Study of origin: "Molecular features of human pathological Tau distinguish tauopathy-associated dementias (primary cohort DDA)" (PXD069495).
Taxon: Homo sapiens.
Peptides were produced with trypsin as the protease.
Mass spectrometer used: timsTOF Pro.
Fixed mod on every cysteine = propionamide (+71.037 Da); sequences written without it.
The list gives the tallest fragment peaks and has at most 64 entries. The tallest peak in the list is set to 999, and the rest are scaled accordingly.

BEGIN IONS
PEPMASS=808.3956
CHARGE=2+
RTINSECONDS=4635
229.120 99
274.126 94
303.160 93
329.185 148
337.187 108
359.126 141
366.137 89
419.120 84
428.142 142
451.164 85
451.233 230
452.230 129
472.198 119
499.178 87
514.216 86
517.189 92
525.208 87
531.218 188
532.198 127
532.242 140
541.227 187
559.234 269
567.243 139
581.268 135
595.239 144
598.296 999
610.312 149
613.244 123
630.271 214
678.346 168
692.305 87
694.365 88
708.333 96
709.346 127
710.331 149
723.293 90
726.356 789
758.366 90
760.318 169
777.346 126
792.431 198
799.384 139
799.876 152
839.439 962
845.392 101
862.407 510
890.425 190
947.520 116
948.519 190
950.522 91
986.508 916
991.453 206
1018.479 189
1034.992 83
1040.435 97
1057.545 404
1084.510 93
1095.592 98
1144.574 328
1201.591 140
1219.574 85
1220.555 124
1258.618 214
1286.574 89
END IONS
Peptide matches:
1) LDENSAFLQFNW(kyn)K - 0.90
Chemical formula: C74H106N18O23
Intensity explained: 57%
From protein: Spectrin alpha chain, non-erythrocytic 1 (SPTAN1, Q13813)
Organism: Homo sapiens
Measured neutral mass: 1614.777 Da
Residues the ladder does not order: L1-D2, W12-K13
Fragment annotation: b2 (229.120), y2 (337.187), y3 (451.233), b4 (472.198), b5-H2O (541.227), b5 (559.234), y4-NH3 (581.268), y4 (598.296), b6-NH3 (613.244), b6 (630.271), y5 (726.356), b7-NH3 (760.318), b7 (777.346), p-H2O^2 (799.384), p-NH3^2 (799.876), y6 (839.439), b8 (890.425), y7 (986.508), b9 (1018.479), y8 (1057.545), y9 (1144.574), y10 (1258.618)